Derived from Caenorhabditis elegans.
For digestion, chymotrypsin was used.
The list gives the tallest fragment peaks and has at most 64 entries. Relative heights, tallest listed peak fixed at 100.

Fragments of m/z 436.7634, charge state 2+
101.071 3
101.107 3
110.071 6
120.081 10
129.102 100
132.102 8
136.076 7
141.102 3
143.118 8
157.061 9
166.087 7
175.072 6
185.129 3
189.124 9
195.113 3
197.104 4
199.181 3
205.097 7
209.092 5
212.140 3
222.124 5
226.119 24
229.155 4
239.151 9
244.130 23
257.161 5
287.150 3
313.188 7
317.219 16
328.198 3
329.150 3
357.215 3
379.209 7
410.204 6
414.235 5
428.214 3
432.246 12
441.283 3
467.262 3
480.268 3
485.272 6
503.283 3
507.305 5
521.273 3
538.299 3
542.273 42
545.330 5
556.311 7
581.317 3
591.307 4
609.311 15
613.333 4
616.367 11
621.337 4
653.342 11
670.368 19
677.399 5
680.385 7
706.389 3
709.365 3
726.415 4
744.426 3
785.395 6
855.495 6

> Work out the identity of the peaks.
* 101.071 = immonium Q
* 101.107 = a1
* 132.102 = y1
* 189.124 = y2
* 212.140 = b4-H2O 2+
* 239.151 = b2-H2O
* 257.161 = b2
* 313.188 = int(QAL)
* 317.219 = y3
* 328.198 = b3
* 357.215 = int(LDK)
* 414.235 = y4-H2O
* 428.214 = int(QALD)
* 432.246 = y4
* 441.283 = b4
* 538.299 = b5-H2O
* 545.330 = y5
* 556.311 = b5
* 616.367 = y6
* 726.415 = y7-H2O
* 744.426 = y7

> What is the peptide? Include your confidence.
KQALDKGL (99%)

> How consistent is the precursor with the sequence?
With a calculated m/z of 436.7636, the error comes to -0.5 ppm.

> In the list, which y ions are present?
y1, y2, y3, y4, y5, y6 and y7.

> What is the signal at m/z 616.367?
The ion y6 gives the peak at m/z 616.367; it corresponds to the last 6 residues (ALDKGL), charge 1+.